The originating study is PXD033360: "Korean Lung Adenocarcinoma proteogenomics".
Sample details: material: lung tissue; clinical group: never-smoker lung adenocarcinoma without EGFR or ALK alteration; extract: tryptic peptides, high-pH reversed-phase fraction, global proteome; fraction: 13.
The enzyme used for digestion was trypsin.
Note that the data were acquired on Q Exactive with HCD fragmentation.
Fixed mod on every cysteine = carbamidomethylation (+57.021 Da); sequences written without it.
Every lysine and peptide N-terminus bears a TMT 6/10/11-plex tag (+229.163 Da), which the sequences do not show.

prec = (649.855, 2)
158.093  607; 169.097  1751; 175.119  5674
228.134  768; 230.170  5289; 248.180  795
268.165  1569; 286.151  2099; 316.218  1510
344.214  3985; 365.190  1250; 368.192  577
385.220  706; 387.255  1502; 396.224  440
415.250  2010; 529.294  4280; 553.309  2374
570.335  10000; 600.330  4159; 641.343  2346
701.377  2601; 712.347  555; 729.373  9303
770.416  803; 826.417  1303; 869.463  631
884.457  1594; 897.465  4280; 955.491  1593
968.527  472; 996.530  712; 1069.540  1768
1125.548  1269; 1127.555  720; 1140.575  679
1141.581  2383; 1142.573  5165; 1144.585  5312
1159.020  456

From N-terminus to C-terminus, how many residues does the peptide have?
10 amino acid residues.

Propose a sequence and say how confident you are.
* NANAEPAVQR 99%

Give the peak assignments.
y5+ at 570.335, b5+ at 729.373, y1+ at 175.119, intact tag at 230.170, b3+ at 529.294, b7+ at 897.465, b4+ at 600.330, b1+ at 344.214, a5+ at 701.377, y5-NH3+ at 553.309, prec-NH3++ at 641.343, y2-NH3+ at 286.151, b2+ at 415.250, internal PA at 169.097, y8+ at 884.457, y9+ at 955.491, internal PAV at 268.165, a1+ at 316.218, a2+ at 387.255, y7+ at 770.416, internal VQ at 228.134, b8+ at 996.530, y3-NH3+ at 385.220, a7+ at 869.463, y1-NH3+ at 158.093, b5-NH3+ at 712.347, internal PAVQ at 396.224

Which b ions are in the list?
b1, b2, b3, b4, b5, b7 and b8.